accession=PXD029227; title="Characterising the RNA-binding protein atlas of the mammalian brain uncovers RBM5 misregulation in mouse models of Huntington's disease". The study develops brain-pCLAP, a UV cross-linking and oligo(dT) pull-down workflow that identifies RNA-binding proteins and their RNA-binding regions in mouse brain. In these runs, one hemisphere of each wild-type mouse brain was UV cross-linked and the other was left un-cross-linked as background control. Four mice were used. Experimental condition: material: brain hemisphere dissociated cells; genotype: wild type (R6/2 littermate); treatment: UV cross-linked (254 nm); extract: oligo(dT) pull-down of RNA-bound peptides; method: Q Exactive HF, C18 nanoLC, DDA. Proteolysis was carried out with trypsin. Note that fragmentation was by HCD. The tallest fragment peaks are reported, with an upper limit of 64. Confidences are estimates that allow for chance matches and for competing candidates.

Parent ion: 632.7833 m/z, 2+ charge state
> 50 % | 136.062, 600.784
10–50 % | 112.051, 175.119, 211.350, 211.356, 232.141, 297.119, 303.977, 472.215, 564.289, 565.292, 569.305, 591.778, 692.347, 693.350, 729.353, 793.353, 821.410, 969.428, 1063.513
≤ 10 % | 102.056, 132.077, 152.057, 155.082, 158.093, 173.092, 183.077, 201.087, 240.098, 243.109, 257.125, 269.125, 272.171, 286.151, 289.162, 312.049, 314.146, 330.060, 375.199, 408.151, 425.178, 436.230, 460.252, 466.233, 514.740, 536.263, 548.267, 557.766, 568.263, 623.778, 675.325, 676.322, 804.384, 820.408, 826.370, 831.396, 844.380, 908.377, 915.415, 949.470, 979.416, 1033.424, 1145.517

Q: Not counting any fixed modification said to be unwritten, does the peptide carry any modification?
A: Yes, it carries deamidation on N4 and oxidation on M6.

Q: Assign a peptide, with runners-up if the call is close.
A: ERAN(+0.98)GM(+15.99)ELDGR [0.99]

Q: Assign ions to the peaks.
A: 600.784 (precursor-CH4SO²⁺), 232.141 (y2), 472.215 (b4), 729.353 (y7-CH4SO), 793.353 (y7), 969.428 (b9-CH4SO), 175.119 (y1), 623.778 (precursor-H2O²⁺), 1033.424 (b9), 568.263 (y10²⁺), 460.252 (y4), 536.263 (y10-CH4SO²⁺), 102.056 (a1), 915.415 (y9-CH4SO), 158.093 (y1-NH3), 286.151 (b2), 269.125 (b2-NH3), 908.377 (y8), 844.380 (y8-CH4SO), 979.416 (y9)